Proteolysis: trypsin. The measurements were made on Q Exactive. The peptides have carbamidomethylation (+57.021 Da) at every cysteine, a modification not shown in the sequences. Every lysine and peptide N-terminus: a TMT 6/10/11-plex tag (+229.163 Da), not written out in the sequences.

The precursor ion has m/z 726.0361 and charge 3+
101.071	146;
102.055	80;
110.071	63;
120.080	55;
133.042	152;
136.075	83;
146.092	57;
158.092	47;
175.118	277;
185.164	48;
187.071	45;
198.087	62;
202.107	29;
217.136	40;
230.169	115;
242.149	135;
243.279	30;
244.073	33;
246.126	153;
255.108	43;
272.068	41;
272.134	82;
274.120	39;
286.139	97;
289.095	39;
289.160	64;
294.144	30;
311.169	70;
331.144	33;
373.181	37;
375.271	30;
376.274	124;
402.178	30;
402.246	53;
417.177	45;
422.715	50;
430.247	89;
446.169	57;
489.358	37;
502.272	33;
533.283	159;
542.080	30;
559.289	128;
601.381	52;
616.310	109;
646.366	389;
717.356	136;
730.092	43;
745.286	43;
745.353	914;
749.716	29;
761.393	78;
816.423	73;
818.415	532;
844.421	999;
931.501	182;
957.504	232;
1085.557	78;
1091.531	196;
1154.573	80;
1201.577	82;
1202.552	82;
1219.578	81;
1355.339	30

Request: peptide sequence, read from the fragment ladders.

In neutral form, the 3+ precursor at m/z 726.0361 has a mass of 2175.086 Da.

The y ions, taken from the C-terminus, build up from water plus a proton (19.018):
y1 175.118: +156.100 = R
y2 289.160: +114.042 = N
y3 402.246: +113.086 = L/I
y4 533.283: +131.037 = M
y5 646.366: +113.083 = L/I
y6 761.393: +115.027 = D
y7 818.415: +57.022 = G
y8 931.501: +113.086 = L/I
y9 1091.531: +160.030 = C(+57.02)
y10 1219.578: +128.047 = Q
From the last y ion up to MH+: 956.52 = an unassigned stretch

Reading from the N-terminal end, the b series starts at a proton (1.007):
b2 430.247: +429.240 = a gap (could be A + E, after taking off the terminal +229.16, in either order)
b3 559.289: +129.042 = E
b4 616.310: +57.021 = G
b5 745.353: +129.043 = E
b6 844.421: +99.068 = V
b7 957.504: +113.083 = L/I
b8 1085.557: +128.053 = Q

From these steps alone: <429.240>EGEVLQCLGDLMLNR. L = Leu or Ile.

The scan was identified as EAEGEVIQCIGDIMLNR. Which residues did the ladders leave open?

- [TMT6plex]-EA: calculated 429.243, observed 429.240
Calculated mass 2175.087 Da; observed 2175.086 Da.

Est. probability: 99%
Labelled peaks: y1 (175.118), y2 (289.160), y3 (402.246), y4 (533.283), y5 (646.366), y6 (761.393), y7 (818.415), y8 (931.501), y9 (1091.531), y10 (1219.578), b2 (430.247), b3 (559.289), b4 (616.310), b5 (745.353), b6 (844.421), b7 (957.504), b8 (1085.557), y1-NH3 (158.092), y2-NH3 (272.134), y10-H2O (1201.577), y10-NH3 (1202.552), a5 (717.356), a6 (816.423), EG internal (187.071), IQ internal (242.149), CI-CO internal (246.126), CI internal (274.120), GEV internal (286.139), QC internal (289.095), CIG internal (331.144), IQC internal (402.178), GDIM internal (417.177), CIGD internal (446.169), Q immonium (101.071), E immonium (102.055), C(cam) immonium (133.042), tag ion (230.169)